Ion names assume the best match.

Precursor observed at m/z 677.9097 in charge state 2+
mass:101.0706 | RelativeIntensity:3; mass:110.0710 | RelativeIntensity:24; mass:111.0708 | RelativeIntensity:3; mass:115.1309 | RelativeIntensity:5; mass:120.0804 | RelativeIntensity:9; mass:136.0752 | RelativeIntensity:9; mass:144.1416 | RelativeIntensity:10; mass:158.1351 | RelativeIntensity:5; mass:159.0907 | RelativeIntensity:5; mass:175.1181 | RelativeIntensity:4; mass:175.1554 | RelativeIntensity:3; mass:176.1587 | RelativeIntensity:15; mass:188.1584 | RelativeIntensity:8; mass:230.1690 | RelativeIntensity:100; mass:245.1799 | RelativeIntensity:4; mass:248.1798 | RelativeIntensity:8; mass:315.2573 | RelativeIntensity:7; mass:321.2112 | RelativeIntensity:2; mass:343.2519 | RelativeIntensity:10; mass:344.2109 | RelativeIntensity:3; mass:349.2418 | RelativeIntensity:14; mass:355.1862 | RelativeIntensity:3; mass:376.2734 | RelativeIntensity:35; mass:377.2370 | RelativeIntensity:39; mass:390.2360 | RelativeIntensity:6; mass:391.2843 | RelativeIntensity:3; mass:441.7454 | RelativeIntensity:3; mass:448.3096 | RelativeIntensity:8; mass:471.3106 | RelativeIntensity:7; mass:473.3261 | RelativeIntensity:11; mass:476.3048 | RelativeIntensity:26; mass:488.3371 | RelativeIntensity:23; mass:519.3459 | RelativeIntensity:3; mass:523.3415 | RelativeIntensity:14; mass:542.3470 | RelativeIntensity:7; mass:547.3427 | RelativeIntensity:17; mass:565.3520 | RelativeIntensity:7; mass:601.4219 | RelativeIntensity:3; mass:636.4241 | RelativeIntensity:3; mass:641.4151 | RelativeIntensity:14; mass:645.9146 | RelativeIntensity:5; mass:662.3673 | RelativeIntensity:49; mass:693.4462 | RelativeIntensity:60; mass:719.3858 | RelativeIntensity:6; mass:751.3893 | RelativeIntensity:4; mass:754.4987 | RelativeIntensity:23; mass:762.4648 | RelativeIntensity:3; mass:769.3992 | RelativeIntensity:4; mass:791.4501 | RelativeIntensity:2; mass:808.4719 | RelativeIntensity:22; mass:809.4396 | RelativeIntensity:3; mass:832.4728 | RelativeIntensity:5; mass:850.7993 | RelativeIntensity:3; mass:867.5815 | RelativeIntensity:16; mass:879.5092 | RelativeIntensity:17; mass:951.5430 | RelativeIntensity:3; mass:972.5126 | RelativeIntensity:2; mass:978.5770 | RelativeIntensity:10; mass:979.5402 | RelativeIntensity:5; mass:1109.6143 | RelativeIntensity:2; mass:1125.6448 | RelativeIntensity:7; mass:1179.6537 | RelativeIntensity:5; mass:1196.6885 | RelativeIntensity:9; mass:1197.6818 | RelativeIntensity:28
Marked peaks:
  376.2734 y1 +K[+229.1629]
  523.3415 y2 +F
  636.4241 y3 +L
  693.4462 y4 +G
  808.4719 y5 +D
  879.5092 y6 +A
  978.5770 y7 +V
  377.2370 b1 +[+229.1629]-F
  476.3048 b2 +V
  547.3427 b3 +A
  662.3673 b4 +D
  719.3858 b5 +G
  832.4728 b6 +L
  979.5402 b7 +F
  791.4501 y5-17
  349.2418 a1
  448.3096 a2
  519.3459 a3
  951.5430 a7
  120.0804 immonium F
  230.1690 tag ion
Leading candidate: [+229.1629]-FVADGLFK[+229.1629]
ID confidence: 99%
Elemental formula: C60[13C]8H105N11[15N]2O15 | Calculated mass: 1353.8062 Da | Mass error: -1.0 ppm | Matched intensity: 57% | Cleavages seen: 7 of 7 | Protein: 40S ribosomal protein S3 (NEMVEDRAFT_v1g158071, A7RFX1) | Position in protein: 11-18 | Species: Nematostella vectensis | Observed mass: 1353.805 Da | Order taken from the database: none

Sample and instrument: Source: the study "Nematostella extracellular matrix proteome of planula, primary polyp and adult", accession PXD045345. Organism of origin: Nematostella vectensis. Sample details: material: decellularized mesoglea (extracellular matrix). Protein digestion was performed with trypsin. Source instrument: Q Exactive.